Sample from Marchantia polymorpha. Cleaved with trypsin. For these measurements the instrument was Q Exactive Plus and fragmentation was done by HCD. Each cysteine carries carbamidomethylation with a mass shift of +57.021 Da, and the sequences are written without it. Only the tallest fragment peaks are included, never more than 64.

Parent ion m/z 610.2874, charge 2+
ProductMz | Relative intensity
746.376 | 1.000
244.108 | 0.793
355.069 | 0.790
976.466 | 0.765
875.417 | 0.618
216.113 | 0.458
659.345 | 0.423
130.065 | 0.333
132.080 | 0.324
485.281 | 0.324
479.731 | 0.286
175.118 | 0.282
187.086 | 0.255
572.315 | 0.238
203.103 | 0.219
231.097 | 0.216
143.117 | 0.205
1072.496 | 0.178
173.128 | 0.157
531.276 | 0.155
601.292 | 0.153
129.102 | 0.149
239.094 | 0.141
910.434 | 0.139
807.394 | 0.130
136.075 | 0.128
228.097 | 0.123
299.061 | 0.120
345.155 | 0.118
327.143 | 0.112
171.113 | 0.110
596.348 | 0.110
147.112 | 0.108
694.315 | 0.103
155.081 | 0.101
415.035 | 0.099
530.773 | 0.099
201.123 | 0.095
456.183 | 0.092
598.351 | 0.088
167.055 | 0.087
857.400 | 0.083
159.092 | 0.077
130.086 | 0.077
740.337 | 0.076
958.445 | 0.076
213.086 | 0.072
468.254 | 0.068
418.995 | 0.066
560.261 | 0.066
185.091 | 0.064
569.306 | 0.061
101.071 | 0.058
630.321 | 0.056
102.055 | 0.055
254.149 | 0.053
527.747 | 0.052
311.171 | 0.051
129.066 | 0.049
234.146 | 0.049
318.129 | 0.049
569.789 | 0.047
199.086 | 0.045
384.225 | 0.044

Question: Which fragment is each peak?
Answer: y1 at 175.12, y4 at 485.28, y5 at 572.32, y6 at 659.35, y7 at 746.38, y8 at 875.42, y9 at 976.47, b2 at 244.11, b3 at 345.16, y4-NH3 at 468.25, y8-H2O at 857.40, y9-H2O(2+) at 479.73, b3-H2O at 327.14, b4-H2O at 456.18, a2 at 216.11, int. SP at 185.09, int. TE-CO at 203.10, int. TE-H2O at 213.09, int. TE at 231.10, int. PNV at 311.17, int. TES at 318.13, immonium E at 102.06, immonium W at 159.09

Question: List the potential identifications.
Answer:
* GWTESSSPNVR (confidence 0.99)